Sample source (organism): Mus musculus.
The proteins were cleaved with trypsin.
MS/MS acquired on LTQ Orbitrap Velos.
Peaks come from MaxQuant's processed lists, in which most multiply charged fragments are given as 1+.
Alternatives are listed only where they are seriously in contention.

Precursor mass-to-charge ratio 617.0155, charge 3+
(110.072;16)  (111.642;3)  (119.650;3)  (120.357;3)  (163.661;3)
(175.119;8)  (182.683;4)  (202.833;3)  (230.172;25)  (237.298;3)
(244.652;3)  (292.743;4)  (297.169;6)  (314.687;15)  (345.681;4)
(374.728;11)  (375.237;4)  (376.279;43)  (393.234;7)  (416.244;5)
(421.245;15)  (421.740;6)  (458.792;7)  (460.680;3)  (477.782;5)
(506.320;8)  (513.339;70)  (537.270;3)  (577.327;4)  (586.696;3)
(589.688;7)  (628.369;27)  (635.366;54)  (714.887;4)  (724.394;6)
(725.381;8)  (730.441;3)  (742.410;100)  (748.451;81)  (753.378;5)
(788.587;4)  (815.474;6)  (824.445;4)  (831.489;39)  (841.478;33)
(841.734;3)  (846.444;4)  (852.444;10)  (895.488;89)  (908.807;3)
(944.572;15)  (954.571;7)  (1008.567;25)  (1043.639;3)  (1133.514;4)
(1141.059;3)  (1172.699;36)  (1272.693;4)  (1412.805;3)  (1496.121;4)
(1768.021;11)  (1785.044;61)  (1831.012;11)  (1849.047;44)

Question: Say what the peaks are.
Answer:
* 376.279 = y1 +K(+229.16)
* 513.339 = y2 +H
* 628.369 = y3 +D
* 314.687 = y3^2
* 742.410 = y4 +N
* 841.478 = y5 +V
* 421.245 = y5^2
* 954.571 = y6 +I
* 477.782 = y6^2
* 393.234 = b1 +(+229.16)-Y
* 506.320 = b2 +L
* 635.366 = b3 +E
* 748.451 = b4 +L
* 895.488 = b5 +M(+15.99)
* 1008.567 = b6 +I
* 724.394 = y4-H2O
* 725.381 = y4-NH3
* 824.445 = y5-NH3
* 730.441 = b4-H2O
* 831.489 = b5-CH4SO
* 944.572 = b6-CH4SO
* 1043.639 = b7-CH4SO
* 1849.047 = precursor
* 110.072 = immonium H
* 230.172 = whole tag

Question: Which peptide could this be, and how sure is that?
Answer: (+229.16)-YLELM(+15.99)IVNDHK(+229.16), probability 99%

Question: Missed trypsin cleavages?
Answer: It has none.

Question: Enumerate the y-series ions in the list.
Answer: y1, y2, y3, y4, y5 and y6.

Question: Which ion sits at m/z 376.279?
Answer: You are looking at y1 at m/z 376.279, which corresponds to the last residue (K), charge 1+.